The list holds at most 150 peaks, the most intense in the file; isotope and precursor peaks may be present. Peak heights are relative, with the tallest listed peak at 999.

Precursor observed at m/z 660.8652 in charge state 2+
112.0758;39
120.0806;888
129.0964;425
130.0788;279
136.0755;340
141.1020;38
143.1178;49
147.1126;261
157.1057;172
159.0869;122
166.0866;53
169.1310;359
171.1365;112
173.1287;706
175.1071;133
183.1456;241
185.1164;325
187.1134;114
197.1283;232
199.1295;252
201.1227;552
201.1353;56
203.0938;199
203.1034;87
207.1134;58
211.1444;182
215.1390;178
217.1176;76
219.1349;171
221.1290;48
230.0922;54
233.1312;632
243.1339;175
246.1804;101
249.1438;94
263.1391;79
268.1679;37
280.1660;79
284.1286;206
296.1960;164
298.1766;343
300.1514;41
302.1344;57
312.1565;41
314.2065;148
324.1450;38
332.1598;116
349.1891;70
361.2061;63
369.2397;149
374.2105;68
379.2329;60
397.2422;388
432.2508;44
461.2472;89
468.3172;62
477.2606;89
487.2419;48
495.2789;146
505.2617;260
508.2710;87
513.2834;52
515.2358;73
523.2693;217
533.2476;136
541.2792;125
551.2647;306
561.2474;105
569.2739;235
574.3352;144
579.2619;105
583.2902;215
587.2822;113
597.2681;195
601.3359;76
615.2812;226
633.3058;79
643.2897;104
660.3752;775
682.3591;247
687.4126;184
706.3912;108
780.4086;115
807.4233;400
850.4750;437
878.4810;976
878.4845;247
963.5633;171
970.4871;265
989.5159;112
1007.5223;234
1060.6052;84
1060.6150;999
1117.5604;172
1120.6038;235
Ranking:
#1 SIIEPVVSFAMK [99%]
Modified residues: none
Theoretical neutral mass: 1319.7159 Da
Intensity explained: 26%
Measured neutral mass: 1319.716 Da
Labelled peaks:
y1	147.1126
y3	349.1891
y5	583.2902
y6	682.3591
y8	878.4810
y9	1007.5223
y10	1120.6038
b2	201.1227
b3	314.2065
y3-NH3	332.1598
y9-H2O	989.5159
b3-H2O	296.1960
a2	173.1287
int(PVVSFA)	601.3359
immonium F	120.0806

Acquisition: Digestion was done with trypsin.